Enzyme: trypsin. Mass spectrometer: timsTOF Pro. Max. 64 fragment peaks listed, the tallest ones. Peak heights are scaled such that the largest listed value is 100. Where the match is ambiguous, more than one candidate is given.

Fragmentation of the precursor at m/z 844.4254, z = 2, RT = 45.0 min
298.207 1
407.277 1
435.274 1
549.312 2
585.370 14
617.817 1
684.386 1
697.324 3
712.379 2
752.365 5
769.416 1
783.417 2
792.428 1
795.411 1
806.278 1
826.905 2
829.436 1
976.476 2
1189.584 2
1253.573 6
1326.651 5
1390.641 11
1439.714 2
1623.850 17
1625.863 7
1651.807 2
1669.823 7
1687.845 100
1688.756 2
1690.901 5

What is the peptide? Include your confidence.
1. AILHNYM[+15.9949]EDPITVR: 0.99

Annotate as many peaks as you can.
298.207 (b3), 407.277 (a4), 435.274 (b4), 549.312 (b5), 585.370 (y5), 712.379 (b6), 752.365 (y12²⁺), 795.411 (b7-CH4SO), 829.436 (y7), 976.476 (y8), 1189.584 (y10-CH4SO), 1253.573 (y10), 1390.641 (y11), 1439.714 (y12-CH4SO), 1687.845 (precursor)

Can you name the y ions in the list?
y5, y7, y8, y10, y11 and y12.

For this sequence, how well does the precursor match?
A theoretical m/z of 844.4272 puts the error at -2.2 ppm.

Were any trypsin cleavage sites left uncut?
Zero.

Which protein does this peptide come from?
LOW QUALITY PROTEIN: complement C3 (LOC106586139, A0A1S3PMF1, Salmo salar), residues 838 to 851.